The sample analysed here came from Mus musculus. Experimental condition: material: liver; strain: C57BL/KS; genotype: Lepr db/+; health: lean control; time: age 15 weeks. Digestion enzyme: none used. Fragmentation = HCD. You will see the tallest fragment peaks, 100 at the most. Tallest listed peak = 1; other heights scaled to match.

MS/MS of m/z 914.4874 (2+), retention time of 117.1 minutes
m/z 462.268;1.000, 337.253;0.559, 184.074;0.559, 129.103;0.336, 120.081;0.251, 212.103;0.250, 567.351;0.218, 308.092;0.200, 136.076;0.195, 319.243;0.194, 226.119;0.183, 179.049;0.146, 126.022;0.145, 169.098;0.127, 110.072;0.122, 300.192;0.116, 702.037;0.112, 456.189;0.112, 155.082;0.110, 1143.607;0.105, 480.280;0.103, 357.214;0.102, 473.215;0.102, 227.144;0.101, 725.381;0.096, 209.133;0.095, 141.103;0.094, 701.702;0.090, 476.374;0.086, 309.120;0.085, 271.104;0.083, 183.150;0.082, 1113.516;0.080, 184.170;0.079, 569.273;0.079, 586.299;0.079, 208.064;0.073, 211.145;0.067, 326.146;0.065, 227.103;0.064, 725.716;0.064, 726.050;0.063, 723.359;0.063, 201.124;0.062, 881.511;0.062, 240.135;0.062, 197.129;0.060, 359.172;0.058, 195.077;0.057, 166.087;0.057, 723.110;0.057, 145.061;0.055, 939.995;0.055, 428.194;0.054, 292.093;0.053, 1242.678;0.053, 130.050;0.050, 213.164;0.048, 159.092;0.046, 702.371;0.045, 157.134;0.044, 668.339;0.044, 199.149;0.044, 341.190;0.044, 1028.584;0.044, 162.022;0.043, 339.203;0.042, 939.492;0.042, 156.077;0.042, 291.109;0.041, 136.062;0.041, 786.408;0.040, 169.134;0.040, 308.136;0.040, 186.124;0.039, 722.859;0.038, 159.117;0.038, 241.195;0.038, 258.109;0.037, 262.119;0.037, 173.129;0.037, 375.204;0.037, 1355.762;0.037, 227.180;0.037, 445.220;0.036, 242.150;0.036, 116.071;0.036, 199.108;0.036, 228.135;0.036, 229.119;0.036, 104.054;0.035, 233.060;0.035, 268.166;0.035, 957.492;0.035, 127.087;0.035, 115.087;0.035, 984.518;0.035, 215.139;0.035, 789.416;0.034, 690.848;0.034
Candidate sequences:
* NPNFLVDFGKEPLGPAL | 99%
Mods: none
Molecular formula: C86H130N20O24
Theoretical neutral mass: 1826.9567 Da
Error: +1.9 ppm
Neutral mass: 1826.960 Da
Interpreted peaks: 120.081: F immonium, 212.103: b2, 567.351: y6, 226.119: internal-GPA, 300.192: y3, 456.189: b4-NH3, 1143.607: y11, 357.214: y4, 473.215: b4, 309.120: b3-NH3, 569.273: b5-NH3, 586.299: b5, 326.146: b3, 881.511: y9, 359.172: internal-PNF, 195.077: b2-NH3, 1242.678: y12, 668.339: b6-NH3, 1028.584: y10, 339.203: y4-H2O, 308.136: b3-H2O, 375.204: internal-NFL, 1355.762: y13, 445.220: a4, 268.166: internal-PLG